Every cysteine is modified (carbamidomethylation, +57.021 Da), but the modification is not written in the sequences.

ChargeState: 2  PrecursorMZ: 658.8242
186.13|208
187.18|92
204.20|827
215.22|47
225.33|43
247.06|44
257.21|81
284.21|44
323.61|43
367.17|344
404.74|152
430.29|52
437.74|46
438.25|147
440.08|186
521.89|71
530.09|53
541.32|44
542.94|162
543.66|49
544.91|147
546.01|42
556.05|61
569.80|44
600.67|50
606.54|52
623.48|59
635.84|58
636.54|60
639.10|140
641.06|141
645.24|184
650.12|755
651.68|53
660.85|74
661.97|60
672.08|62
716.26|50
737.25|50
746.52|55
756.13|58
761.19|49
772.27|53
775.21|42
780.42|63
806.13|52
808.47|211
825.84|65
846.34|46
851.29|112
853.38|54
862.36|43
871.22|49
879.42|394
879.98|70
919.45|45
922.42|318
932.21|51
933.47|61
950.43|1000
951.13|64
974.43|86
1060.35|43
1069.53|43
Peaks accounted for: 186.13 [y2-H2O], 204.20 [y2], 367.17 [y3], 404.74 [b6++], 430.29 [b3], 438.25 [y4], 645.24 [b5], 650.12 [prec-H2O++], 780.42 [a6], 808.47 [b6], 862.36 [b7-NH3], 879.42 [b7], 922.42 [a8], 933.47 [b8-NH3], 950.43 [b8]
Best match: RICSQYAAYGK
ID confidence: 99%
Modifications: only the fixed ones; Backbone bonds with an ion: 6 of 10; Protein match: Vitamin D-binding protein (GC, Q3MHN5); Location: 218-228; Specificity: one end was not made by the enzyme; Residues the ladder does not order: R1-C3, S4-Q5, G10-K11

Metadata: Taxonomy: Mus musculus. Recorded for this sample: material: oncogene-expressing (E1A, HRas G12V) mouse embryonic fibroblasts; genotype: control shRNA (Renilla); medium: DMEM with 10% FBS. Peptides were produced with trypsin as the protease. Fragment spectra were generated by HCD and measured on Orbitrap Eclipse. Expect fragment mass errors of up to 0.5 m/z.